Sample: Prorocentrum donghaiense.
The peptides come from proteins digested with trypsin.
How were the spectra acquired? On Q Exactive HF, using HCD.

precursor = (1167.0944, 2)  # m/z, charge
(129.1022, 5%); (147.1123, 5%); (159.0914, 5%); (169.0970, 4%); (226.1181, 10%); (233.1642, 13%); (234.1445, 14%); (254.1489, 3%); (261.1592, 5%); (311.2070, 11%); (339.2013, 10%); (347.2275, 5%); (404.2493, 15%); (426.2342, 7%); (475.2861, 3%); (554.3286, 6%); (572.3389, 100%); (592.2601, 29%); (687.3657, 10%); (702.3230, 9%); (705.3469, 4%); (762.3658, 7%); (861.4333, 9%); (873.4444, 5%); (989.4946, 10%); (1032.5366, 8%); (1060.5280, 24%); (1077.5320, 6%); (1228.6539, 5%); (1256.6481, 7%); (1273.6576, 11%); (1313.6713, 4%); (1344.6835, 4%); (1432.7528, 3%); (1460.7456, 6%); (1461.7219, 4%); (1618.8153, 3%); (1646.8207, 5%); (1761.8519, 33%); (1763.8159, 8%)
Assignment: AFE(+14.02)SE(+14.02)LGVQAPVGFWDPAGLSK 0.85
Modified residues: methylation on E3 and methylation on E5
Precursor mass error: +0.1 ppm
Bond coverage: 16 of 21
Neutral mass: 2332.174 Da
Order taken from the database: A1-E5, P11-V12
Marked peaks:
- 572.3389: y6
- 1761.8519: b16
- 592.2601: b5
- 1060.5280: b10
- 404.2493: y4
- 234.1445: y2
- 1273.6576: y12
- 989.4946: b9
- 226.1181: internal PAG
- 339.2013: internal PAGL
- 687.3657: y7
- 861.4333: b8
- 702.3230: internal PVGFWD
- 1032.5366: a10
- 762.3658: b7
- 1256.6481: b12
- 426.2342: internal PAGLS
- 1077.5320: y10
- 554.3286: y6-H2O
- 1460.7456: b14
- 873.4444: y8
- 129.1022: y1-H2O
- 1228.6539: a12
- 347.2275: y3
- 1646.8207: b15
- 147.1123: y1
- 159.0914: immonium W
- 169.0970: internal AP
- 705.3469: b6
- 1313.6713: b13
- 1344.6835: y13
- 254.1489: internal PVG
- 475.2861: y5
- 1432.7528: a14
- 1618.8153: a15